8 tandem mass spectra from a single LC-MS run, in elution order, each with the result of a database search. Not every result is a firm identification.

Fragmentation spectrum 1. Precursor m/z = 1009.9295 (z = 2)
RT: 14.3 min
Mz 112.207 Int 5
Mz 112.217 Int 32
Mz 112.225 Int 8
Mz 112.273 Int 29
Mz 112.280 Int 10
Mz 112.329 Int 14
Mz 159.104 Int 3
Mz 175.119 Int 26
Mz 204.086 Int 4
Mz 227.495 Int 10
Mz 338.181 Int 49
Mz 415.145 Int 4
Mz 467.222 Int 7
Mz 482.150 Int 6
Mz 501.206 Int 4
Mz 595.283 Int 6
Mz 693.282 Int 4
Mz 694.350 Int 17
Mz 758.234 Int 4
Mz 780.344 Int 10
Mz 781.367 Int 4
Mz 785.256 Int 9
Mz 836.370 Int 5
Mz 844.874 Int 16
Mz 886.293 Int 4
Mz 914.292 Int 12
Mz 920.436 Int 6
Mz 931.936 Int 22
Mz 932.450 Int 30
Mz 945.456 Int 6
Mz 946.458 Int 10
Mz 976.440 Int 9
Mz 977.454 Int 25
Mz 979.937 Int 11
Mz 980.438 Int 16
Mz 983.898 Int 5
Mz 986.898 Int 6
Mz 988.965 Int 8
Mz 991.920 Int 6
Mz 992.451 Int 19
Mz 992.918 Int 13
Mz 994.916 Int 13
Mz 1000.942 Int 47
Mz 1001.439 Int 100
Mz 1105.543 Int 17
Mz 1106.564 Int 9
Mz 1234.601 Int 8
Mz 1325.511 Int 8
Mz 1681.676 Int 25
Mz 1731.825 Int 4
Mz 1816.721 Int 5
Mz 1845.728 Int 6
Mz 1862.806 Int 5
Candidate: SNEESSEEKGPEVQEYR, carrying a sodium ion in place of a proton (+21.982 Da) at an undetermined site (very likely, 90%)
Protein's organism: Bos taurus
Matched peaks: 1001.439 = prec-H2O++ isotope; 338.181 = y2+; 1000.942 = prec-H2O++; 175.119 = y1+; 977.454 = y8+; 1681.676 = b15+; 694.350 = y5+; 1105.543 = y9+; 914.292 = b8+; 785.256 = b7+; 1234.601 = y10+; 1325.511 = b12+; 467.222 = y3+; 920.436 = y7+; 595.283 = y4+; 482.150 = b4+

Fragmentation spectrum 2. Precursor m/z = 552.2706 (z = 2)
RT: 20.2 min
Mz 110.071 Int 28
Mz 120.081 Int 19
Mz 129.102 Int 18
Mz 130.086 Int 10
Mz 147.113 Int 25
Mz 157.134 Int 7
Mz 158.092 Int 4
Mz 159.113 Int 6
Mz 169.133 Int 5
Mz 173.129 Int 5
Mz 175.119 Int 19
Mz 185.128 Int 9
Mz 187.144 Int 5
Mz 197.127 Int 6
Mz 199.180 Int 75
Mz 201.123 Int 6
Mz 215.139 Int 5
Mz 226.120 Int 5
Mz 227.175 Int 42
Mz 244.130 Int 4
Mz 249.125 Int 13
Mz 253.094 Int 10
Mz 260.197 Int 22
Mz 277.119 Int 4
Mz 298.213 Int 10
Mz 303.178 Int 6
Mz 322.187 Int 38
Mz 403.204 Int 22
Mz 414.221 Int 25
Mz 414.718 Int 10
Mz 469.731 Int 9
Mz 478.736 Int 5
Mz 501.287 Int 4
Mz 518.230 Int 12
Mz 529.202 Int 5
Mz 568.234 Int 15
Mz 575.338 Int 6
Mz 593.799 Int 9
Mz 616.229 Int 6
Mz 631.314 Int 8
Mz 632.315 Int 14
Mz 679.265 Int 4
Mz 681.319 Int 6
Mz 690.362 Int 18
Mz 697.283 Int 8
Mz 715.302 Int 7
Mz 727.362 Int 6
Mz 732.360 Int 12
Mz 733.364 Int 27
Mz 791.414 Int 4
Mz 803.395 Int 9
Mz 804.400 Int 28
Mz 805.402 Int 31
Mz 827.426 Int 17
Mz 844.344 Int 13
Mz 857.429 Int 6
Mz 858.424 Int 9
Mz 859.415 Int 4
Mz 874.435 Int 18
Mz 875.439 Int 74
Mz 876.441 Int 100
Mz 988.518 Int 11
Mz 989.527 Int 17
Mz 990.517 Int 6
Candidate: FEHDSVELK (near certain, 99%)
Mods: none | Cleavages seen: 8 of 8 | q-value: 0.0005 | Protein's organism: Bos taurus | Peptide ends: one end was not made by the enzyme | Residues whose order the peaks leave open: none
Matched peaks: 110.071 = imm. H; 147.113 = y1+; 414.221 = y7++; 260.197 = y2+; 120.081 = imm. F; 129.102 = y1-H2O+; 690.362 = y6+; 827.426 = y7+; 844.344 = b7+; 249.125 = a2+; 130.086 = y1-NH3+; 469.731 = y8-H2O++; 697.283 = b6-H2O+; 715.302 = b6+; 575.338 = y5+; 616.229 = b5+; 529.202 = b4+; 478.736 = y8++; 277.119 = b2+

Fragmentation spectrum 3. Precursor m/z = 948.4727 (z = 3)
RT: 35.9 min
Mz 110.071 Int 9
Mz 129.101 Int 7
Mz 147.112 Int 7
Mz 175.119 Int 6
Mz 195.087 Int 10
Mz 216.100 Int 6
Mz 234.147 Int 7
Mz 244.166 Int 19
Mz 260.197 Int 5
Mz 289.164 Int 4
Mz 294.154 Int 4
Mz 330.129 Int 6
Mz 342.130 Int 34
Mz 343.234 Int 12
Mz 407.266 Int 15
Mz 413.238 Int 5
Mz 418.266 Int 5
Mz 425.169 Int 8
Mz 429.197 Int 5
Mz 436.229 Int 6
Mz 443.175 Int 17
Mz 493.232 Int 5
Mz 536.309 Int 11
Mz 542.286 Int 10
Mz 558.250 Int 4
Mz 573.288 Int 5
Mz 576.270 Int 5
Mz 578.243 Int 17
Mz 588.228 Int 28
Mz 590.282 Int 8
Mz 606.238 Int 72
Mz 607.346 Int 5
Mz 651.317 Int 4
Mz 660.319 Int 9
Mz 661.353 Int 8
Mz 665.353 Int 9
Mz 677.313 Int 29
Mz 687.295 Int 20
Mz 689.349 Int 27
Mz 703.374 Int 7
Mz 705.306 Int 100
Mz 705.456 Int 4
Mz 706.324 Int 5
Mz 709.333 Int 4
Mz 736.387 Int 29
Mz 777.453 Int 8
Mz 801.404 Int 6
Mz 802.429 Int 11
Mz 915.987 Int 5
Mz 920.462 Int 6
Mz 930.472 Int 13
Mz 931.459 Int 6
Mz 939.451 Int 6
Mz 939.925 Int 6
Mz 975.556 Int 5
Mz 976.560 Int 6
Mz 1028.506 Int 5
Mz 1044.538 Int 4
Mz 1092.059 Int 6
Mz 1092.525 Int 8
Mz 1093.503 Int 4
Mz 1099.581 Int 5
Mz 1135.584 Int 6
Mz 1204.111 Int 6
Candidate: GQLHHSPGEETKLEMDKFPYVALSK as its M+2 isotope (very likely, 90%)
Mods: none | Cleavages seen: 8 of 24 | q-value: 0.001 | Protein's organism: Bos taurus | Residues whose order the peaks leave open: G1-H4, P7-K12, L13-F18, P19-V21, A22-L23
Matched peaks: 660.319 = b6+; 110.071 = imm. H; 777.453 = y7+; 129.101 = y1-H2O+; 147.112 = y1+; 234.147 = y2+; 436.229 = b4+; 418.266 = y4+; 573.288 = b5+; 651.317 = b12++

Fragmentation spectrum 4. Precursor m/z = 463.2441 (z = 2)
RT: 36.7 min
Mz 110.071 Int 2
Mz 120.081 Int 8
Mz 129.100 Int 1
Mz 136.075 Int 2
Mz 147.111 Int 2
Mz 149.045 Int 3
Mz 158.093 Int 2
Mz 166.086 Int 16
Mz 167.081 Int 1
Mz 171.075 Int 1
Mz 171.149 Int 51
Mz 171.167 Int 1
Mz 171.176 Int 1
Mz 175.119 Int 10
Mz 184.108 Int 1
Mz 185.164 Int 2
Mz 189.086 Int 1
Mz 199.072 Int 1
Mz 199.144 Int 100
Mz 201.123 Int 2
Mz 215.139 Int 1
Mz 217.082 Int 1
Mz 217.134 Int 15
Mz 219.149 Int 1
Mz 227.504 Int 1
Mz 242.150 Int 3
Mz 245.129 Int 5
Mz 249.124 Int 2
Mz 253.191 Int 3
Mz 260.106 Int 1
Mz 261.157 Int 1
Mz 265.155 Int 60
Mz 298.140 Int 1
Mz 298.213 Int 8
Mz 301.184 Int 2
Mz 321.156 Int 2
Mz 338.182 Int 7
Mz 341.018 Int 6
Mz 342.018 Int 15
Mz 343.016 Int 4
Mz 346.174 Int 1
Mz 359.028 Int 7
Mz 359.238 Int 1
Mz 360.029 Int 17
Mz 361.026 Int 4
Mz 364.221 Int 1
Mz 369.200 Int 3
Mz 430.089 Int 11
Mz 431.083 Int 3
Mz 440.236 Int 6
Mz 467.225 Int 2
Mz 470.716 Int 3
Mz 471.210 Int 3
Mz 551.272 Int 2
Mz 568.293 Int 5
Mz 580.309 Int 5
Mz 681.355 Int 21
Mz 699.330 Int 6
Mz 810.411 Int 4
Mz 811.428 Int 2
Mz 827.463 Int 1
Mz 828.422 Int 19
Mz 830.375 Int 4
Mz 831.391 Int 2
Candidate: PFTLEYR (near certain, 99%)
Mods: none | Cleavages seen: 6 of 6 | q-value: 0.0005 | Protein's organism: Bos taurus | Peptide ends: one end was not made by the enzyme | Residues whose order the peaks leave open: none
Matched peaks: 681.355 = y5+; 828.422 = y6+; 217.134 = a2+; 175.119 = y1+; 120.081 = imm. F; 338.182 = y2+; 580.309 = y4+; 245.129 = b2+; 810.411 = y6-H2O+; 321.156 = y2-NH3+; 467.225 = y3+; 158.093 = y1-NH3+; 136.075 = imm. Y; 346.174 = b3+

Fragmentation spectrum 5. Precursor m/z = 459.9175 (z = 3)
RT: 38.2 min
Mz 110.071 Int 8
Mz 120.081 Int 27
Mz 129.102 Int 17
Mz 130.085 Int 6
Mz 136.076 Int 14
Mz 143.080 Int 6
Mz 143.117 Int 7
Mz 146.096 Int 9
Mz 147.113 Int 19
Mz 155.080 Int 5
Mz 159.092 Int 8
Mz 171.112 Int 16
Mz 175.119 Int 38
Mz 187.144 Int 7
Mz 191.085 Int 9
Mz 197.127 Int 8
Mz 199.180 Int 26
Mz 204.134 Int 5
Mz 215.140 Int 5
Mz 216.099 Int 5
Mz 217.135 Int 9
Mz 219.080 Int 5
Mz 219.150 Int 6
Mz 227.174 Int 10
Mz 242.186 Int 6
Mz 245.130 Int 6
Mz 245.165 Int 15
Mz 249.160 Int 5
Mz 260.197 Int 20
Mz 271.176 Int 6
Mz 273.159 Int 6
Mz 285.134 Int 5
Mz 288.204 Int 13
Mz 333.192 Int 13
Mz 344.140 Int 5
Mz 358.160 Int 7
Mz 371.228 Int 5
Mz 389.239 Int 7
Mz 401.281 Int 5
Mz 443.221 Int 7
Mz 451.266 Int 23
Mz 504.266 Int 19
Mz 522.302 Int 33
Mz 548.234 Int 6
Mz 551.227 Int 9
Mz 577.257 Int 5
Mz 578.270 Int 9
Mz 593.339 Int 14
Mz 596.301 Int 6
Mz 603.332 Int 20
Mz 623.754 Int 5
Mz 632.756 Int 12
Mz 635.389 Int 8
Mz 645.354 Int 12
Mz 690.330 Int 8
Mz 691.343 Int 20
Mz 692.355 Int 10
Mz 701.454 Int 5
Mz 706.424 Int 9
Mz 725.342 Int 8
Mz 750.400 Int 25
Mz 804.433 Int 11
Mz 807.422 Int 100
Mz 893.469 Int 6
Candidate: ENLKEELAYLR (near certain, 99%)
Mods: none | Cleavages seen: 6 of 10 | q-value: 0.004 | Peptide ends: one end was not made by the enzyme | Residues whose order the peaks leave open: E1-K4
Matched peaks: 175.119 = y1+; 522.302 = y4+; 451.266 = y3+; 136.076 = imm. Y; 288.204 = y2+; 725.342 = b6-H2O+; 635.389 = y5+; 596.301 = b5-H2O+; 271.176 = y2-NH3+; 893.469 = y7+; 216.099 = a2+; 371.228 = internal LKE

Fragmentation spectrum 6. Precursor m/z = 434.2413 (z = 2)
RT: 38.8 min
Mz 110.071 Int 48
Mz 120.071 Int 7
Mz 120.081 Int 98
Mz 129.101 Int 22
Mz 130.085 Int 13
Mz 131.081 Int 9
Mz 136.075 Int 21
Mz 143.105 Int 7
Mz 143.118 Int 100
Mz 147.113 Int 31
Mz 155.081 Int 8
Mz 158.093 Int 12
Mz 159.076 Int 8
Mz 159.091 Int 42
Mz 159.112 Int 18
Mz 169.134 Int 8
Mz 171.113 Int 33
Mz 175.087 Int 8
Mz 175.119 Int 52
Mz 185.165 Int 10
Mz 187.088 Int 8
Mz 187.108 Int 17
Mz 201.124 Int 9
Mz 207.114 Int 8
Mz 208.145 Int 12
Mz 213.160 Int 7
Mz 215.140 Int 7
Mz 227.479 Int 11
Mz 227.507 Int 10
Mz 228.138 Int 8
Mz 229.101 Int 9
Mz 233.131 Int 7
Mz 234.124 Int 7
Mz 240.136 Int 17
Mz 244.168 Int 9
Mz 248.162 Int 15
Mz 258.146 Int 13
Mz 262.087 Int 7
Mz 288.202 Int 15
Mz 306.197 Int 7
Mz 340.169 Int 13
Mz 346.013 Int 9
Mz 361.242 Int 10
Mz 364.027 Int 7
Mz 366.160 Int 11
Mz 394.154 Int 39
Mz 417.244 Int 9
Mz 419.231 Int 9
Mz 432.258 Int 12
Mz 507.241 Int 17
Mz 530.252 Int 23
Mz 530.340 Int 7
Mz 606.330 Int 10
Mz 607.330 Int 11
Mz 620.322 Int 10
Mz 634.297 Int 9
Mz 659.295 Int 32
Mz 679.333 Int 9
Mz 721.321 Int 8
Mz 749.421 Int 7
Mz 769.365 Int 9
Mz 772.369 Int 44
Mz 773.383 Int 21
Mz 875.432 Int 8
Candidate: C[Pyro-carbamidomethyl]LHILTK (likely, 70%)
Matched peaks: 110.071 = imm. H; 394.154 = b3+; 147.113 = y1+; 129.101 = y1-H2O+; 507.241 = b4+; 248.162 = y2+; 130.085 = y1-NH3+; 366.160 = a3+; 620.322 = b5+; 361.242 = y3+; 229.101 = a2+; 306.197 = y5++

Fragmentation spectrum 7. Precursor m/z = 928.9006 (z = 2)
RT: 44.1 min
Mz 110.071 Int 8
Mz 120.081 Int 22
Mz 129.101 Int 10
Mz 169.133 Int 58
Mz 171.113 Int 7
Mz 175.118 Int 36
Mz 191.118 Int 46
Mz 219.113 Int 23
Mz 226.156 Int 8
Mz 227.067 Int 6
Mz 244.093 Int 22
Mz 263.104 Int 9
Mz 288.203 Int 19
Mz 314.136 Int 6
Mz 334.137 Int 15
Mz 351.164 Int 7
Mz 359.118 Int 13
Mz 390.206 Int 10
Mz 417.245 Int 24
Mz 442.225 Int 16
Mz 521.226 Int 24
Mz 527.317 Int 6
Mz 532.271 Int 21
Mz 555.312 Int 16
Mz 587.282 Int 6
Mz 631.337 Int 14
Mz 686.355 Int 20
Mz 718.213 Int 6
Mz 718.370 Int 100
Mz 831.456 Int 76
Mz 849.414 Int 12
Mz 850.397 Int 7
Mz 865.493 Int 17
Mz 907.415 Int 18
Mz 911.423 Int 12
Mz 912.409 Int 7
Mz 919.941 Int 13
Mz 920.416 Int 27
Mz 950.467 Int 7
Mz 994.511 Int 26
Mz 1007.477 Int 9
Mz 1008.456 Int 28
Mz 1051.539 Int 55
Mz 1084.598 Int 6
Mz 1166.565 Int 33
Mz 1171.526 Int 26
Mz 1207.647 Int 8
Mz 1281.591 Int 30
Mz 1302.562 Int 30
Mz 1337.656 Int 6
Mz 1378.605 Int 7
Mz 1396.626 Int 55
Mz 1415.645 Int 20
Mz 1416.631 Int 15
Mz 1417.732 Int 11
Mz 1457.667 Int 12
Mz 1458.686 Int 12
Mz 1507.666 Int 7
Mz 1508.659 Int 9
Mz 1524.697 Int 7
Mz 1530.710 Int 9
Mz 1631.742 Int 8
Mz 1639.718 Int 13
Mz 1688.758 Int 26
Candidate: YADQRLSSDC[Carbamidomethyl]EDQ[Deamidated]IR (toss-up, 50%)
Matched peaks: 175.118 = y1+; 417.245 = y3+; 532.271 = y4+; 288.203 = y2+; 1508.659 = y12+ isotope; 1507.666 = y12+

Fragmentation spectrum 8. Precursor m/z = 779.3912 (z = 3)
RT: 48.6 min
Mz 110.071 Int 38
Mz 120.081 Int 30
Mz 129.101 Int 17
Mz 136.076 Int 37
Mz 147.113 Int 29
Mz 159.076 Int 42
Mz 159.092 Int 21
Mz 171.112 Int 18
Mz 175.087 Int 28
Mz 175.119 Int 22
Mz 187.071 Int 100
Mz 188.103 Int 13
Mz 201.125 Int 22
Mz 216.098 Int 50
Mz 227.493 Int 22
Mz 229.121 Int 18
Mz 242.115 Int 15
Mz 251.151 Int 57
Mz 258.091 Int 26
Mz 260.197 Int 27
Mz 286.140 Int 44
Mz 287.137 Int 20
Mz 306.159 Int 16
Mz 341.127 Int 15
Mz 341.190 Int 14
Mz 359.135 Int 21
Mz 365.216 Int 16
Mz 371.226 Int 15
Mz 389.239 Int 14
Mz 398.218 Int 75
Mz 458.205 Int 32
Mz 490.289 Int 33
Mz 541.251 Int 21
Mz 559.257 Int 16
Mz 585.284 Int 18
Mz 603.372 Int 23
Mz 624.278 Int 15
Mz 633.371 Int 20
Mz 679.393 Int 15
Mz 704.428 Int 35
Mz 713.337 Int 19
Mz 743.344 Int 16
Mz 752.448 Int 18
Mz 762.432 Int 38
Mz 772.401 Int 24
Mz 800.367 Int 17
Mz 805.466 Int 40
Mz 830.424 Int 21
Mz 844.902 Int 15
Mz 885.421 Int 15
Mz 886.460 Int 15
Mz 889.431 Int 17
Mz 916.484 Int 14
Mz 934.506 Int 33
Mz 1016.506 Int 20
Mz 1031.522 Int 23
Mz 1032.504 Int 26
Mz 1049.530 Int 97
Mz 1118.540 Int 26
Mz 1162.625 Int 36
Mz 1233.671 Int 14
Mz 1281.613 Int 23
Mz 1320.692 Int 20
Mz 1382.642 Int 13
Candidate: GEVPC[Carbamidomethyl]TVTTASALDETTLTELK (likely, 75%)
Matched peaks: 187.071 = b2+; 1049.530 = y9+; 286.140 = b3+; 159.076 = a2+; 805.466 = y7+; 1162.625 = y10+; 704.428 = y6+; 490.289 = y4+; 934.506 = y8+; 458.205 = internal VPC[Carbamidomethyl]T; 147.113 = y1+; 260.197 = y2+; 1032.504 = y9-NH3+; 603.372 = y5+; 1031.522 = y9-H2O+; 1320.692 = y12+; 129.101 = y1-H2O+; 743.344 = b7+; 559.257 = internal PC[Carbamidomethyl]TVT; 371.226 = y3-H2O+; 916.484 = y8-H2O+; 1233.671 = y11+; 389.239 = y3+

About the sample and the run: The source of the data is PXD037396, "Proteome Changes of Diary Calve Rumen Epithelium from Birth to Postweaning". Taxon: Bos taurus. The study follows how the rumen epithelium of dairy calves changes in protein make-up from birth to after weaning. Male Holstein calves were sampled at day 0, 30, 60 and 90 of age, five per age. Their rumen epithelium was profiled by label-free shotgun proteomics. Conditions of this sample: strain: Holstein; material: rumen epithelium. The digestion used trypsin. Fragmentation: HCD; instrument: Q Exactive HF.